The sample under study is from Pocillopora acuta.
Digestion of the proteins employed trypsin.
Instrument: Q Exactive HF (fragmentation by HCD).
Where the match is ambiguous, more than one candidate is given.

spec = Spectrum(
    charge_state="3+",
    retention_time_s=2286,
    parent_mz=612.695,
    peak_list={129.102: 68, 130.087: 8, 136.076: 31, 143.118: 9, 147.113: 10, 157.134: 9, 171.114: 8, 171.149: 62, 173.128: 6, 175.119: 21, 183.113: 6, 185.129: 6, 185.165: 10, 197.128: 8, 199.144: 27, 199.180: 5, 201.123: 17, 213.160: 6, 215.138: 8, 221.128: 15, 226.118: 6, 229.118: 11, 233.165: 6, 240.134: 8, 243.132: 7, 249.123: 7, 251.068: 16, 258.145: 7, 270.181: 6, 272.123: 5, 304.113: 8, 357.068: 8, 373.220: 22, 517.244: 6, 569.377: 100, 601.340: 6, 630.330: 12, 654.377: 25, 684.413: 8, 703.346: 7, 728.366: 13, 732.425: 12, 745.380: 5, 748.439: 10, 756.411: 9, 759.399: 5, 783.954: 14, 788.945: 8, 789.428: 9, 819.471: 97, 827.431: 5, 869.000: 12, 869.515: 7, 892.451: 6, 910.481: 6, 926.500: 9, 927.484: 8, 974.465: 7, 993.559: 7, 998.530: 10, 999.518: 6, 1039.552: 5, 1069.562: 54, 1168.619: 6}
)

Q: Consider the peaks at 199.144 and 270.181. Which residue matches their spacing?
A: The spacing of 71.037 matches alanine (A), whose residue mass is 71.037.

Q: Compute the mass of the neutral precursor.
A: That works out to 1835.063 Da: (m/z − 1.00728) × 3.

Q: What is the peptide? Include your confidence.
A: VVAATNRVDILDPALLR
ID confidence: 99%

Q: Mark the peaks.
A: a2 171.149 | y1 175.119 | b2 199.144 | b3 270.181 | y5 569.377 | y6 684.413 | y13(2+) 748.439 | y14(2+) 783.954 | y15(2+) 819.471 | y16(2+) 869.000 | b9 926.500

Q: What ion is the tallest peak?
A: You are looking at y5 at m/z 569.377, which corresponds to the last 5 residues (PALLR), charge 1+.

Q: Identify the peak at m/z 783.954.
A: The ion y14(2+) accounts for m/z 783.954: the last 14 residues (ATNRVDILDPALLR), charge 2+.